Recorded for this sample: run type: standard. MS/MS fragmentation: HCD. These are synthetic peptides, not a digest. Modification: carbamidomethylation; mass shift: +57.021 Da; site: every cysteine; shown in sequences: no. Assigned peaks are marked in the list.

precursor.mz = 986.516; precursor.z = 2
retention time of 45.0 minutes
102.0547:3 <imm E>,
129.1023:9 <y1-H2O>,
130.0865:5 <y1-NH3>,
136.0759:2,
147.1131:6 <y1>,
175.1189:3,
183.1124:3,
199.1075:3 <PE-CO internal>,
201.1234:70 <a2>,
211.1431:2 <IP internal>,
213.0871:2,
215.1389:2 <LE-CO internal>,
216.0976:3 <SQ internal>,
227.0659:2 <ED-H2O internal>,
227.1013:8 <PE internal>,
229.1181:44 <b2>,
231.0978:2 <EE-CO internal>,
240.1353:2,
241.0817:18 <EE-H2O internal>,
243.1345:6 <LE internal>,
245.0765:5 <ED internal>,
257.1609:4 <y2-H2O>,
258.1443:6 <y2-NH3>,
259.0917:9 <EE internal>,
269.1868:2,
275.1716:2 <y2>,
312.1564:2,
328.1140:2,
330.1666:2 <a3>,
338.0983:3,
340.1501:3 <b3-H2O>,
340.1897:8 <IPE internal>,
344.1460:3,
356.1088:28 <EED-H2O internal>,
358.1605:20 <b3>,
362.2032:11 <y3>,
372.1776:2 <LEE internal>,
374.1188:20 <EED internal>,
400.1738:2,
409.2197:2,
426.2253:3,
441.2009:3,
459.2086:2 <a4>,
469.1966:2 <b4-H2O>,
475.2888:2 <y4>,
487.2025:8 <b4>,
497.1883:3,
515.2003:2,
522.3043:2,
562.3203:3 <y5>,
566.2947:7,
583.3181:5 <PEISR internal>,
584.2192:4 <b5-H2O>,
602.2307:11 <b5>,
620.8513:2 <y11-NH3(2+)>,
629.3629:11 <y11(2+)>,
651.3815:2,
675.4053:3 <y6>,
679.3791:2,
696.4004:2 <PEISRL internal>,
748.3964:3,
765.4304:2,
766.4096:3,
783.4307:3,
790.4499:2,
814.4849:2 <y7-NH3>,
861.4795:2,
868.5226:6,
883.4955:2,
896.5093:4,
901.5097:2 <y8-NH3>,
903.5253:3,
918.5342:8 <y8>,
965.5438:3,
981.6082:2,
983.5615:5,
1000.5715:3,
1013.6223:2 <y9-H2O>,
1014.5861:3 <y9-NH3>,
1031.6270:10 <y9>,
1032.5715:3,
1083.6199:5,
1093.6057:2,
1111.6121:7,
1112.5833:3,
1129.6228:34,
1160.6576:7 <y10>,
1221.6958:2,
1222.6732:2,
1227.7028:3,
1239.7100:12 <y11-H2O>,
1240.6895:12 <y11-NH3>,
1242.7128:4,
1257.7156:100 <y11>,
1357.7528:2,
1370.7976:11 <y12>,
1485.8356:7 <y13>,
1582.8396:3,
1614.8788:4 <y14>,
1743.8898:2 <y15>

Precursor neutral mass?
First m/z − 1.00728, then × 2: 1971.017 Da.

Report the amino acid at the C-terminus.
K, that is, lysine.

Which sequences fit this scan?
DLEEDIPEISRLSISQK
Confidence in the match: very high, 99%
Other possibilities: n/a